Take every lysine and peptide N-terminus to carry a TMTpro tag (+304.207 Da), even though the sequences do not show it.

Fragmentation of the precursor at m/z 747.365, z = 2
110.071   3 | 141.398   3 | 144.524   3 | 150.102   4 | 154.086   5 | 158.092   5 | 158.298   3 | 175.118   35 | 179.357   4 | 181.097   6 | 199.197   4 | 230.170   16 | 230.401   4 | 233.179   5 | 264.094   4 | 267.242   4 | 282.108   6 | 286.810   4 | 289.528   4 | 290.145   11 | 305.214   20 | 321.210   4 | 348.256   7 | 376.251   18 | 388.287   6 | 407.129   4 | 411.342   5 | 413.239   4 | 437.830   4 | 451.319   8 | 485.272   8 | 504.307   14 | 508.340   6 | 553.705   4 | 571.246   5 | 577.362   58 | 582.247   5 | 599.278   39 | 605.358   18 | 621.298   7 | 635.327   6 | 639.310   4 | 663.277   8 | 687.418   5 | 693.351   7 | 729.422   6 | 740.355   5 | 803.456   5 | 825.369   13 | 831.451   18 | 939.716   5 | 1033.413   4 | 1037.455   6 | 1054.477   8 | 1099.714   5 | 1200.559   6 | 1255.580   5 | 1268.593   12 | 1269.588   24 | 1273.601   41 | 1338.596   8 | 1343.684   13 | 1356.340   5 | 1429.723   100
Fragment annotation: 577.362 (a3); 599.278 (y5-CH4SO); 175.118 (y1); 305.214 (intact tag); 376.251 (b1); 831.451 (b5); 605.358 (b3); 504.307 (b2); 825.369 (y7-CH4SO); 290.145 (y2); 1054.477 (y9-CH4SO); 663.277 (y5); 348.256 (a1); 803.456 (a5); 158.092 (y1-NH3)
Proposed peptide: AQTPEPM[Oxidation]EDR
Probability: 99%
PTMs: oxidation on M7
Formula: C55[13C]7H101N15[15N]2O23S
Cleavages seen: 6 of 9
Taxon: Mus musculus
Order not shown by the fragments: P4-E5, P6-E8

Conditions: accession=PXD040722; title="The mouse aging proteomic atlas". Material from Mus musculus was analysed. Sample conditions: strain: C57BL/6J; genotype: wild type; mixed in run: ages 6, 15, 24 and 30 months. Proteins were digested with trypsin. Which instrument? Orbitrap Fusion Lumos.